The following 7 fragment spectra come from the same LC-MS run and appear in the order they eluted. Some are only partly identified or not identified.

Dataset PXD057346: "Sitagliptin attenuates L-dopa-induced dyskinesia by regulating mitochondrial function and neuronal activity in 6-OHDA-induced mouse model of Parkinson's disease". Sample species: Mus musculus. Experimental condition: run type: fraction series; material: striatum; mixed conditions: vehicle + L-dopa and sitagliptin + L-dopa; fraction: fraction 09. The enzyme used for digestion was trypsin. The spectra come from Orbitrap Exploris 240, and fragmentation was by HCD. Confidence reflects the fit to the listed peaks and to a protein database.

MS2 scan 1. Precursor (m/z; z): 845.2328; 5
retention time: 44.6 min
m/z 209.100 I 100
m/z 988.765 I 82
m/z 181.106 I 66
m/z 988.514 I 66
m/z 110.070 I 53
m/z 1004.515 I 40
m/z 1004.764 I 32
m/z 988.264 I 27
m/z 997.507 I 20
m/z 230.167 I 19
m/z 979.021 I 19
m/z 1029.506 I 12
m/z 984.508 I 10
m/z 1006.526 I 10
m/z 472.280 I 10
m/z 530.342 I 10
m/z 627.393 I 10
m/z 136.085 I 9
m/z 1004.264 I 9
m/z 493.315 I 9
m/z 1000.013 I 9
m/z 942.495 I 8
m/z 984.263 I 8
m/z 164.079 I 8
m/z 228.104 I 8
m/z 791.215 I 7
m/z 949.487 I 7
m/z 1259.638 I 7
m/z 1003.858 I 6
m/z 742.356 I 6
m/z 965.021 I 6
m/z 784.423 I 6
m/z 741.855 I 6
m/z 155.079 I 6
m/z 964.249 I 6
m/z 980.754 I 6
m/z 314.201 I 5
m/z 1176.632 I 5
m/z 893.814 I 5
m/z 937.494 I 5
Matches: {"HAPGVSK[TMT6plex]EDAEEQTVK[TMT6plex]PGPEEAM[Oxidation]SEEGK[TMT6plex]VPLSR": "low", "HAPGVSK[TMT6plex]EDAEEQTVK[TMT6plex]P[Oxidation]GPEEAMSEEGK[TMT6plex]VPLSR": "very low"}
Marked peaks under the best match: {"472.280": "y4", "493.315": "y7++", "1029.506": "y17++", "209.100": "b2", "181.106": "a2", "110.070": "imm(H)"}

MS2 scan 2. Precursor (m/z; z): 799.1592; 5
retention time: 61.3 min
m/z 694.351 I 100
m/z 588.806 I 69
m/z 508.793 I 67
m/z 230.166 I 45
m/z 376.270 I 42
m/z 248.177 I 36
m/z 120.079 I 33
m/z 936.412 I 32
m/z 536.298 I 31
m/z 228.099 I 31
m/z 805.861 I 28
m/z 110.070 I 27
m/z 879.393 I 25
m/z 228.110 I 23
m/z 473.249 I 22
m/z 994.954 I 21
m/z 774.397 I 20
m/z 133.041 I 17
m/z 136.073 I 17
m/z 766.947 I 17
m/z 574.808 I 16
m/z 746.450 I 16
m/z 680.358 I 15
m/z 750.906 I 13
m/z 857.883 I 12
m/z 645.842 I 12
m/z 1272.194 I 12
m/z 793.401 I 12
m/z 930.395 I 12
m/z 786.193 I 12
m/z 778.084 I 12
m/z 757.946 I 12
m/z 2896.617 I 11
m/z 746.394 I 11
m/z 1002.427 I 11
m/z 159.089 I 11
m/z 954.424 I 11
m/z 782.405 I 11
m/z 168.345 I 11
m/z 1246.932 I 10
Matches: {"[TMT6plex]-AGDWK[TMT6plex]C[Carbamidomethyl]PNPTC[Carbamidomethyl]ENMNFSWRNEC[Carbamidomethyl]NQC[Carbamidomethyl]K[TMT6plex] isolated at M+1": "fairly high"}
Marked peaks: {"376.270": "y1", "536.298": "y2", "805.861": "y10++", "879.393": "y11++", "936.412": "y12++", "473.249": "b3", "508.793": "b5++", "588.806": "b6++", "694.351": "b8++", "793.401": "b10++", "994.954": "b13++", "120.079": "imm(F)", "133.041": "imm(C(cam))", "159.089": "imm(W)", "230.166": "intact tag"}

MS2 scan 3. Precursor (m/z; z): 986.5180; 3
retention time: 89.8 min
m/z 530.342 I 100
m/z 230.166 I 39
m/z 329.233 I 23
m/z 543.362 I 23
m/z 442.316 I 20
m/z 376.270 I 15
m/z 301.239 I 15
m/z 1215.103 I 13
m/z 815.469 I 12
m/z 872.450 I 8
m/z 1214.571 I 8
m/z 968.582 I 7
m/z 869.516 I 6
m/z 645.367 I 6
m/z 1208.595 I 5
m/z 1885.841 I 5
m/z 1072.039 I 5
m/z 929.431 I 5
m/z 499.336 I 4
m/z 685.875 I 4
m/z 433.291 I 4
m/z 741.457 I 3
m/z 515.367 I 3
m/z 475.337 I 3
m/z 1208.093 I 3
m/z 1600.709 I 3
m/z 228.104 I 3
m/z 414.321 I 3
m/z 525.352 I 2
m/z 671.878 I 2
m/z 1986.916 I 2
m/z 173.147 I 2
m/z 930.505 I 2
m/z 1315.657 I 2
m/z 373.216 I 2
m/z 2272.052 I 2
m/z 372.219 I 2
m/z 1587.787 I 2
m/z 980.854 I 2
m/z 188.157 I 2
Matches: {"[TMT6plex]-VLTPTQVMN[Deamidated]RPSSISWDGLDPGK[TMT6plex]": "high"}
Marked peaks: {"376.270": "y1", "433.291": "y2", "530.342": "y3", "645.367": "y4", "815.469": "y6", "1587.787": "y13", "872.450": "y14++", "1208.093": "y20++", "329.233": "b1", "442.316": "b2", "543.362": "b3", "741.457": "b5", "869.516": "b6", "968.582": "b7", "685.875": "b10++", "1072.039": "b17++", "525.352": "b3-H2O", "301.239": "a1", "414.321": "a2", "515.367": "a3", "230.166": "intact tag", "1208.595": "y20++ isotope"}

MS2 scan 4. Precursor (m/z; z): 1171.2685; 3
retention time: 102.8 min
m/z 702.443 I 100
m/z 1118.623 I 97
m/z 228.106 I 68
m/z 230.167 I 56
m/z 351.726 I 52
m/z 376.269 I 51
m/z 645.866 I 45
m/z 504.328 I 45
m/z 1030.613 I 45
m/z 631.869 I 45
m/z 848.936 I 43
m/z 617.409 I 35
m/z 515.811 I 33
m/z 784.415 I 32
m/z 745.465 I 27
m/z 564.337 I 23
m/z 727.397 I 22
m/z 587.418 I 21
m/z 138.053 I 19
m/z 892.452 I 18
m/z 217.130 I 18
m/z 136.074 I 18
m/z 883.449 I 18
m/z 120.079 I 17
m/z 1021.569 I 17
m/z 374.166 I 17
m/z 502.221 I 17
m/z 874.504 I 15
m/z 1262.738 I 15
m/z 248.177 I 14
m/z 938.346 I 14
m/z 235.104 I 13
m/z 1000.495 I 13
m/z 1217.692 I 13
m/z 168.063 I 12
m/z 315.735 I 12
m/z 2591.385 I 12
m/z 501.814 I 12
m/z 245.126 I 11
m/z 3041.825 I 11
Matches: {"[TMT6plex]-K[TMT6plex]N[Deamidated]TLNPYYNESFSFEVPFEQIQK[TMT6plex] isolated at M+1": "fairly high"}
Marked peaks: {"376.269": "y1", "504.328": "y2", "617.409": "y3", "745.465": "y4", "874.504": "y5", "1021.569": "y6", "1118.623": "y7", "1217.692": "y8", "587.418": "b1", "702.443": "b2", "351.726": "b2++", "1030.613": "b5", "515.811": "b5++", "564.337": "b6++", "645.866": "b7++", "727.397": "b8++", "784.415": "b9++", "848.936": "b10++", "892.452": "b11++", "883.449": "b11-H2O++", "1000.495": "b13-H2O++", "217.130": "int(PF-CO)", "235.104": "int(SF)", "245.126": "int(PF)", "374.166": "int(PFE)", "502.221": "int(PFEQ)", "120.079": "imm(F)", "136.074": "imm(Y)", "230.167": "intact tag"}

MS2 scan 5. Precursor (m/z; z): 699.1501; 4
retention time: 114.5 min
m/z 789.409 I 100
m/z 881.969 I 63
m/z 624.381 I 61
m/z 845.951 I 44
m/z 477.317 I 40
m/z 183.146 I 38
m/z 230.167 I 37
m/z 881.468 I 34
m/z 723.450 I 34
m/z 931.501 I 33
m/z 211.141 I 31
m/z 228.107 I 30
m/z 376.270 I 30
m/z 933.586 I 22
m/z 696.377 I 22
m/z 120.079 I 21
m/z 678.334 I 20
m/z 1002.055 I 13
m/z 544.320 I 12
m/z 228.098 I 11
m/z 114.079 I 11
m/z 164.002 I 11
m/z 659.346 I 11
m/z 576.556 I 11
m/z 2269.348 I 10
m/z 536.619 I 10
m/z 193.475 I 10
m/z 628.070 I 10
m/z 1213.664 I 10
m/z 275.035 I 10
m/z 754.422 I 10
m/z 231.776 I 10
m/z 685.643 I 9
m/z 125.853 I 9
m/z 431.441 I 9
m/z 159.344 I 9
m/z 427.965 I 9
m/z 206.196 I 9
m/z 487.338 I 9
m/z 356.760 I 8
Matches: {"[TMT6plex]-FWN[Deamidated]QLDK[TMT6plex]ADIAVPLVFTK[TMT6plex]": "fairly high"}
Marked peaks: {"376.270": "y1", "477.317": "y2", "624.381": "y3", "723.450": "y4", "933.586": "y6", "678.334": "b3", "696.377": "b7++", "789.409": "b9++", "845.951": "b10++", "881.468": "b11++", "183.146": "int(PL-CO)", "211.141": "int(PL)", "544.320": "int(DK[TMT6plex]A)", "659.346": "int(DK[TMT6plex]AD)", "120.079": "imm(F)", "230.167": "intact tag", "881.969": "b11++ isotope"}

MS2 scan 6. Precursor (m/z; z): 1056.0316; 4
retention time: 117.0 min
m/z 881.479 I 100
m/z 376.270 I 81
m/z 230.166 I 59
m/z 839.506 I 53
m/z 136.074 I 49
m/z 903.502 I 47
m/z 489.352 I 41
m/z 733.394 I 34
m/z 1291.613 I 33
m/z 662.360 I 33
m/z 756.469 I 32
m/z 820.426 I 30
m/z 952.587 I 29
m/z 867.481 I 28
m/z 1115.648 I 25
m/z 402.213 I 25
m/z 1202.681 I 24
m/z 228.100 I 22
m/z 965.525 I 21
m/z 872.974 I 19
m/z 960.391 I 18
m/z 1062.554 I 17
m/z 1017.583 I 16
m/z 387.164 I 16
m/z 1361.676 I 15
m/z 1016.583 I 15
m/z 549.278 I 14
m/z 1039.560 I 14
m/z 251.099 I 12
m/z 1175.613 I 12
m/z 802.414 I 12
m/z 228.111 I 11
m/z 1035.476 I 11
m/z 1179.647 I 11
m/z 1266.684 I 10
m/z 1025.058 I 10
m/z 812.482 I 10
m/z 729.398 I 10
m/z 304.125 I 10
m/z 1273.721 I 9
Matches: {"[TMT6plex]-GDFLASLENDIK[TMT6plex]PAFGTNQEDYASYIM[Oxidation]N[Ammonia-loss]GIIK[TMT6plex]": "medium"}
Marked peaks: {"376.270": "y1", "489.352": "y2", "756.469": "y5", "903.502": "y6", "1016.583": "y7", "1179.647": "y8", "1266.684": "y9", "402.213": "b2", "549.278": "b3", "662.360": "b4", "733.394": "b5", "820.426": "b6", "1062.554": "b8", "1291.613": "b10", "881.479": "b12++", "965.525": "b14++", "839.506": "y6-CH4SO", "952.587": "y7-CH4SO", "1115.648": "y8-CH4SO", "1202.681": "y9-CH4SO", "1273.721": "y10-CH4SO", "802.414": "b6-H2O", "872.974": "b12-NH3++", "251.099": "int(SY)", "136.074": "imm(Y)", "230.166": "intact tag", "1017.583": "y7 isotope"}

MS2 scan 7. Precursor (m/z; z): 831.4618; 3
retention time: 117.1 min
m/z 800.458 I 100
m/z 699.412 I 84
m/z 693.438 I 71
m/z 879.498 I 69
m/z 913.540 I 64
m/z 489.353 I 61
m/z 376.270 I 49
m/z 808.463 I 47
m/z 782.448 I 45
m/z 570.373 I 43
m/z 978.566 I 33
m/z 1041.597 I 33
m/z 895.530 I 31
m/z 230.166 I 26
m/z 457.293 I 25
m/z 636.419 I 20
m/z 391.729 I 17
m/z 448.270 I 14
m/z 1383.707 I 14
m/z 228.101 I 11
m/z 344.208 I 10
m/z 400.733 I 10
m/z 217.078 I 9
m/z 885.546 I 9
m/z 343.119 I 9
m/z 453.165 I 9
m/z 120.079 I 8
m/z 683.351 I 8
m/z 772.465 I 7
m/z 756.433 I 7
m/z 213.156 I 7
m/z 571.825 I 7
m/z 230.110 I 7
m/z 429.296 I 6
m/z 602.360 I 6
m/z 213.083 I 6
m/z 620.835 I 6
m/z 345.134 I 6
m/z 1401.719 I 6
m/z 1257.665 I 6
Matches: {"[TMT6plex]-NLIETIQTN[Deamidated]GSLVAN[Deamidated]GFLK[TMT6plex]": "high"}
Marked peaks: {"376.270": "y1", "489.353": "y2", "636.419": "y3", "693.438": "y4", "808.463": "y5", "879.498": "y6", "978.566": "y7", "344.208": "b1", "457.293": "b2", "570.373": "b3", "699.412": "b4", "800.458": "b5", "913.540": "b6", "1041.597": "b7", "1257.665": "b9", "1401.719": "b11", "782.448": "b5-H2O", "895.530": "b6-H2O", "1383.707": "b11-H2O", "429.296": "a2", "772.465": "a5", "885.546": "a6", "213.156": "int(LV)", "217.078": "int(TN[Deamidated])", "230.110": "int(QT)", "345.134": "int(QTN[Deamidated])", "120.079": "imm(F)", "230.166": "intact tag"}